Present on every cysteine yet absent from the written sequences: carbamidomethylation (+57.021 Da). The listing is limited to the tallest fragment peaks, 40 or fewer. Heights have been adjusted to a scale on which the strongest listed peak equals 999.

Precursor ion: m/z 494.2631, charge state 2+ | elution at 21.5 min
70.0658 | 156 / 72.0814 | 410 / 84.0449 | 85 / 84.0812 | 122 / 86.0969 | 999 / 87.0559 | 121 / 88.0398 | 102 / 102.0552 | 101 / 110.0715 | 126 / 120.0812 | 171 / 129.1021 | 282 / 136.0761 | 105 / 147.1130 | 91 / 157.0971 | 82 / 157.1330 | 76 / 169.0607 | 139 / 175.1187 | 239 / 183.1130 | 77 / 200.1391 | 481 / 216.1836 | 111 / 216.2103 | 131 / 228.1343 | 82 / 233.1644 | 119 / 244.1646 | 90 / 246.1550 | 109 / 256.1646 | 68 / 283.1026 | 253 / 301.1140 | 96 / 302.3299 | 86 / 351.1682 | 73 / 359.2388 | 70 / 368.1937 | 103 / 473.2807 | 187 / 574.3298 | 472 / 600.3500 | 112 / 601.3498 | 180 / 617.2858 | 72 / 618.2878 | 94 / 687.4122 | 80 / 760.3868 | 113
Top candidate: EGNITNLAR
Assignment confidence: very high, 99%
Other candidates: nothing close
Molecular formula: C40H70N14O15
Bonds covered: 6 of 8
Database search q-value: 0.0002
Protein: Phosphoglycerate kinase (QR46_0733, A0A132NYP6)
Protein positions: 31-39
Species: Giardia duodenalis
Neutral mass: 986.512 Da
Order not fixed by the main ion series: E1-N3
Peak annotations: 175.1187: y1, 246.1550: y2, 359.2388: y3, 473.2807: y4, 574.3298: y5, 687.4122: y6, 301.1140: b3, 169.0607: b2-H2O, 283.1026: b3-H2O, 102.0552: a1, 200.1391: int(NI-CO), 228.1343: int(NI), 84.0449: immonium E-H2O, 86.0969: immonium L/I, 87.0559: immonium N

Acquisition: organism=Giardia duodenalis assemblage B. Trophozoite pellets lysed in 8 M urea, reduced, alkylated, acetone precipitated, trypsin digested; 500 ng injected in triplicate on EASY-nLC 1000 C18 60 min gradient, Q Exactive HF, top-15 data-dependent acquisition. The sample: strain: WBC6; material: trophozoites; genotype: wild type (untransfected); medium: modified TYI-S-33. Digestion protease: trypsin. Peptides were fragmented with HCD and the spectra were recorded on Q Exactive HF.